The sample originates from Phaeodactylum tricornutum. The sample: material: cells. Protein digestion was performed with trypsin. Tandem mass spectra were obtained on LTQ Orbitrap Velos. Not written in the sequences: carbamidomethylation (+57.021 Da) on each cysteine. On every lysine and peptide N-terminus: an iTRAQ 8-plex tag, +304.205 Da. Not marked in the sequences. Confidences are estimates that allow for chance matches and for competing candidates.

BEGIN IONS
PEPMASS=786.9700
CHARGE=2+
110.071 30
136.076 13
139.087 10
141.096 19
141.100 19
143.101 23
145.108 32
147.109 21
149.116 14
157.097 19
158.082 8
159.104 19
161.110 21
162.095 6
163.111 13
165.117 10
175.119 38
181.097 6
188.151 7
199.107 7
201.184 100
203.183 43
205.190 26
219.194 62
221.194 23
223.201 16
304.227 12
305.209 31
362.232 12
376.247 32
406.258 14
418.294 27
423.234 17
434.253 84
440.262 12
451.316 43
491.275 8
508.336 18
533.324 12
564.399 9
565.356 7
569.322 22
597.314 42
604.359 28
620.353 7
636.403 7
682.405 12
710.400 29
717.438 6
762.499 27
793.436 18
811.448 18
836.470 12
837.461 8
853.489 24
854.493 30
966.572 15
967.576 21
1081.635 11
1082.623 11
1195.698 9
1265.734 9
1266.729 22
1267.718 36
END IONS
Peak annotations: {"b1": 434.253, "y1": 451.316, "b2": 597.314, "whole tag": 305.209, "b3": 710.400, "y4": 762.499, "a2": 569.322, "b4-H2O": 793.436, "b4": 811.448, "a1": 406.258, "imm Y": 136.076, "a3": 682.405, "y2": 564.399}
Plausible peptides: {"EYLTPTLK": 0.99}
Mods: only the fixed ones
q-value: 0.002
Species: Phaeodactylum tricornutum
Stretches of unproven order: P5-T6